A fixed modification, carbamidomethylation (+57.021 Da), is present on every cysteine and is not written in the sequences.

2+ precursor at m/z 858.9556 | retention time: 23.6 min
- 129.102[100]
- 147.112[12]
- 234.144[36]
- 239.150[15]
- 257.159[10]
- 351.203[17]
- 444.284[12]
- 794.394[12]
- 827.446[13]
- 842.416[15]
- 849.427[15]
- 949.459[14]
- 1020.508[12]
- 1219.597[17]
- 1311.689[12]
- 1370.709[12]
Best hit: KQQLAQANNM(ox)QVLSK 0.99
Modified residues: oxidation on M10 | Elemental formula: C71H125N23O24S | Monoisotopic mass: 1715.8989 Da | Backbone bonds with an ion: 6 of 14 | From protein: Eukaryotic translation initiation factor 3 subunit D (DPMN_041389, A0A9D4CZB3) | Precursor neutral mass: 1715.897 Da | Residues whose order the peaks leave open: K1-Q2, Q3-L4, A5-Q6, N8-L13
Fragment matches: 147.112 (y1 +K) | 234.144 (y2 +S) | 949.459 (y8) | 1020.508 (y9 +A) | 1219.597 (y11 +AQ) | 257.159 (b2 +KQ) | 129.102 (y1-H2O) | 239.150 (b2-H2O)

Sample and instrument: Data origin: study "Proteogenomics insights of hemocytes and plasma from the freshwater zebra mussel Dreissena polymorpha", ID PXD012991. The sample comes from Dreissena polymorpha. Digestion enzyme: trypsin. Instrument used: Q Exactive.